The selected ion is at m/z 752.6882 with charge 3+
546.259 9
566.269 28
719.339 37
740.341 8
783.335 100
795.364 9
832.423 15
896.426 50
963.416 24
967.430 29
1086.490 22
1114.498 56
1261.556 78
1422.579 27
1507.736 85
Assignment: PFHLHGYDFFVIAM[Oxidation]DQFR, good
Modified residues: oxidation on M14 | Molecular formula: C108H146N26O26S | Theoretical neutral mass: 2255.0622 Da | Precursor error: -8.6 ppm | Share of listed intensity explained: 63% | Backbone bonds with an ion: 5 of 17 | Termini: one end was not made by the enzyme | Order not shown by the fragments: P1-D8, A13-R18
Labelled peaks: 719.339 (y6-CH4SO) | 783.335 (y6) | 832.423 (y7-CH4SO) | 896.426 (y7) | 967.430 (b8) | 1114.498 (b9) | 1261.556 (b10)

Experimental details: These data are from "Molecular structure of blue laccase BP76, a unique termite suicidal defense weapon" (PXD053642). The analysed material came from Neocapritermes taracua. Conditions of this sample: material: purified blue laccase BP76 protein; extract: LysC and trypsin digest. The digest was prepared with trypsin. Acquisition was done on timsTOF SCP.